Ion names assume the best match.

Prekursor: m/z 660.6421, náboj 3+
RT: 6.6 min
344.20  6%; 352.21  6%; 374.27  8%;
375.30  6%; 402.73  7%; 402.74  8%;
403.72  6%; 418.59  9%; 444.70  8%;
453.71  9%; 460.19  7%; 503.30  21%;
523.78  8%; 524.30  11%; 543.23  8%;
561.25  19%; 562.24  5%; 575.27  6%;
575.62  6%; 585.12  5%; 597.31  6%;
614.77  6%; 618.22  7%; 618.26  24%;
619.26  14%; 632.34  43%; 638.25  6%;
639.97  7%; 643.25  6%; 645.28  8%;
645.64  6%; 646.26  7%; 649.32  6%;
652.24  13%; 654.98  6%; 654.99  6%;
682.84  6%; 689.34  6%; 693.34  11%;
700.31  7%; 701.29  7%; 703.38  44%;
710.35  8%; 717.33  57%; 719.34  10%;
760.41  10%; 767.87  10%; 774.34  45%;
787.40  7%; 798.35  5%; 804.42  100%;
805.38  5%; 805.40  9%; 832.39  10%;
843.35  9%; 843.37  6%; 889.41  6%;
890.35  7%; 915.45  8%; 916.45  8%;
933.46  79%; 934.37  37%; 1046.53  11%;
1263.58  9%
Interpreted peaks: {"y4": 503.30, "y5 +E": 632.34, "y6 +A": 703.38, "y7 +T": 804.42, "y8 +E": 933.46, "y9 +L": 1046.53, "y9^2": 523.78, "y11 +GC(cam)": 1263.58, "y13^2 +GV": 710.35, "y14^2 +D": 767.87, "y15^2 +E": 832.39, "b5": 618.26, "b6 +V": 717.33, "b7 +G": 774.34, "b8 +C(cam)": 934.37, "y7-NH3": 787.40, "y8-H2O": 915.45, "y8-NH3": 916.45, "b6-NH3": 700.31, "precursor-NH3^3": 654.98}
Call: (cam)-KMEDGVGC(cam)LETAEEAKR [55%]; or KM(cam)EDGVGC(cam)LETAEEAKR [10%]; or K(cam)MEDGVGC(cam)LETAEEAKR [5%]
Too few site-determining ions to place the modification firmly.
Neutral mass: 1978.904 Da

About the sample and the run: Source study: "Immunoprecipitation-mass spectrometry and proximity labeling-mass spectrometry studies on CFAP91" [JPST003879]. The sample was taken from Mus musculus. The sample: method: nanoLC-MS/MS, timsTOF Pro. Protein cleavage by trypsin.